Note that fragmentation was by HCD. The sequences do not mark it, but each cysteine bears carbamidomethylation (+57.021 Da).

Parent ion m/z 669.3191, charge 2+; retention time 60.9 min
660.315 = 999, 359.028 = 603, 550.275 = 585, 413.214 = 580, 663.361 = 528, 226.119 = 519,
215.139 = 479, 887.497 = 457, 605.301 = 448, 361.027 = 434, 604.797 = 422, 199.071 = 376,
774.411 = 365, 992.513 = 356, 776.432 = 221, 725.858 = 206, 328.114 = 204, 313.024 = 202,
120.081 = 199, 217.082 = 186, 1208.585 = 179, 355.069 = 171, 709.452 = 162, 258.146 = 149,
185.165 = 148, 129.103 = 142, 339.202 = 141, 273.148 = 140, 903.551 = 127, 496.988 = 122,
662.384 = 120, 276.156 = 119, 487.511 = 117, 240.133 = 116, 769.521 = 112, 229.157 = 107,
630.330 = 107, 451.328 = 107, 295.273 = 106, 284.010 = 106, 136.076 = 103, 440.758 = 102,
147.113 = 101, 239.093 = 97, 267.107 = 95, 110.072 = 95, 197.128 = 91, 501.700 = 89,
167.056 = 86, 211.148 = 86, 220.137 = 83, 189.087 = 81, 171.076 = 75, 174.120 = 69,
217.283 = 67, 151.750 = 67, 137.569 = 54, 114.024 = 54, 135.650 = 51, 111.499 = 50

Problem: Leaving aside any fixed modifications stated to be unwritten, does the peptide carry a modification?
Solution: No.

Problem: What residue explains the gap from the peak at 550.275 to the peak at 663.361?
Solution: The peaks are 113.086 apart, matching leucine or isoleucine (L/I) with residue mass 113.084.

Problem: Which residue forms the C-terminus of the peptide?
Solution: Lysine (K)

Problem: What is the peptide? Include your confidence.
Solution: ESESEILHHEK
Est. probability: 99%

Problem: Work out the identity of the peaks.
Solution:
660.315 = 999 prec-H2O^2+, 359.028 = 603 unknown, 550.275 = 585 y4, 413.214 = 580 y3, 663.361 = 528 y5, 226.119 = 519 unknown,
215.139 = 479 unknown, 887.497 = 457 unknown, 605.301 = 448 y10^2+ isotope, 361.027 = 434 unknown, 604.797 = 422 y10^2+, 199.071 = 376 b2-H2O,
774.411 = 365 unknown, 992.513 = 356 y8, 776.432 = 221 y6, 725.858 = 206 unknown, 328.114 = 204 b3-H2O, 313.024 = 202 unknown,
120.081 = 199 unknown, 217.082 = 186 b2, 1208.585 = 179 y10, 355.069 = 171 unknown, 709.452 = 162 unknown, 258.146 = 149 y2-H2O,
185.165 = 148 unknown, 129.103 = 142 y1-H2O, 339.202 = 141 unknown, 273.148 = 140 unknown, 903.551 = 127 unknown, 496.988 = 122 unknown,
662.384 = 120 unknown, 276.156 = 119 y2, 487.511 = 117 unknown, 240.133 = 116 unknown, 769.521 = 112 unknown, 229.157 = 107 unknown,
630.330 = 107 unknown, 451.328 = 107 unknown, 295.273 = 106 unknown, 284.010 = 106 unknown, 136.076 = 103 unknown, 440.758 = 102 unknown,
147.113 = 101 y1, 239.093 = 97 unknown, 267.107 = 95 int(HE), 110.072 = 95 immonium H, 197.128 = 91 unknown, 501.700 = 89 unknown,
167.056 = 86 unknown, 211.148 = 86 unknown, 220.137 = 83 unknown, 189.087 = 81 a2, 171.076 = 75 unknown, 174.120 = 69 unknown,
217.283 = 67 unknown, 151.750 = 67 unknown, 137.569 = 54 unknown, 114.024 = 54 unknown, 135.650 = 51 unknown, 111.499 = 50 unknown

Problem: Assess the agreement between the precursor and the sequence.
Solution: We calculate m/z 669.3202, so the error is -1.7 ppm.